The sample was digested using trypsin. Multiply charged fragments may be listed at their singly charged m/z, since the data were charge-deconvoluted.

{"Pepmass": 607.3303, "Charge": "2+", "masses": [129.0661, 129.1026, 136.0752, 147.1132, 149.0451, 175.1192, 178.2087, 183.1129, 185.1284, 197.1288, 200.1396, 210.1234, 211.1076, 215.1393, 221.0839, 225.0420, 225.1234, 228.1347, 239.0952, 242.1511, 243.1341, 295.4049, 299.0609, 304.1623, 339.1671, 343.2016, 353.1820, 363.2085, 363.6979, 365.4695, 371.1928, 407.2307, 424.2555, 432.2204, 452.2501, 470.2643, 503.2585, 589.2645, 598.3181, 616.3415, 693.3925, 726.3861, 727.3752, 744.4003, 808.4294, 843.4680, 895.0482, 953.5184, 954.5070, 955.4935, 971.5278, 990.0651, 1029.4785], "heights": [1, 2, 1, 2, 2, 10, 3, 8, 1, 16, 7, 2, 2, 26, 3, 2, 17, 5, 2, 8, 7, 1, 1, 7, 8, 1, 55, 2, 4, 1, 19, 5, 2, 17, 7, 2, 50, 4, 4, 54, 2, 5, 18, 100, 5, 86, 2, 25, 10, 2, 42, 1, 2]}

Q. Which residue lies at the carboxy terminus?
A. Arginine (R)

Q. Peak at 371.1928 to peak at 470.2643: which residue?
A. It works out to 99.0715, which fits valine (V) (residue mass 99.0684).

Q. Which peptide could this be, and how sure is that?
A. ELQVQLAQER (prob. 99%)

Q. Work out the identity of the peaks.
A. 175.1192 (y1), 185.1284 (int. LA), 200.1396 (int. QV-CO), 215.1393 (a2), 225.1234 (b2-H2O), 228.1347 (int. QV), 242.1511 (int. LQ), 243.1341 (b2), 304.1623 (y2), 343.2016 (a3), 353.1820 (b3-H2O), 363.6979 (y6-H2O++), 371.1928 (b3), 432.2204 (y3), 452.2501 (b4-H2O), 470.2643 (b4), 503.2585 (y4), 598.3181 (b5), 616.3415 (y5), 693.3925 (b6-H2O), 726.3861 (y6-H2O), 727.3752 (y6-NH3), 744.4003 (y6), 843.4680 (y7), 953.5184 (y8-H2O), 954.5070 (y8-NH3), 971.5278 (y8)

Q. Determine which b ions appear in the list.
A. b2, b3, b4 and b5.